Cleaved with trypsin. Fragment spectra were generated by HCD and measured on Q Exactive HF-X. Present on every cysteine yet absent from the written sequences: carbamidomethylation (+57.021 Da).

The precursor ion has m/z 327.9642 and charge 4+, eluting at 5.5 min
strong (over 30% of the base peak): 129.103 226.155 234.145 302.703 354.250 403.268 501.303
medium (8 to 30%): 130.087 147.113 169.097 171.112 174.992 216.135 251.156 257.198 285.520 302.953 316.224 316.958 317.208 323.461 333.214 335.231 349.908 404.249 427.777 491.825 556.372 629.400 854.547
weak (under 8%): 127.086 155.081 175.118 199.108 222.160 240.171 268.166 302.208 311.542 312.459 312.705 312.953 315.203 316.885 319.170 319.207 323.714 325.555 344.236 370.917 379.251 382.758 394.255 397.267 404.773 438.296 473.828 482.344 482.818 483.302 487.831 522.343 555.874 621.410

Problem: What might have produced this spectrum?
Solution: TPKKPKKPAVSK (99%)

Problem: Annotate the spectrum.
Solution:
  129.103 y1-18
  130.087 y1-17
  147.113 y1
  169.097 internal PA
  171.112 a2
  199.108 b2
  216.135 y2-18
  226.155 internal PK
  234.145 y2
  251.156 y5^2
  257.198 internal KK
  268.166 b5-17^2
  285.520 y8^3
  302.703 y11^4
  302.953 y11^4+i
  315.203 y6^2
  323.461 precursor-18^4
  323.714 precursor-18^4+i
  333.214 y3
  354.250 internal PKK
  370.917 y10^3
  379.251 y7^2
  403.268 y11^3
  404.249 y4
  404.773 b7^2
  427.777 y8^2
  482.344 internal KKPK
  482.818 y9-18^2
  491.825 y9^2
  501.303 y5
  522.343 internal PKKPA
  555.874 y10^2
  621.410 internal PKKPAV
  629.400 y6
  854.547 y8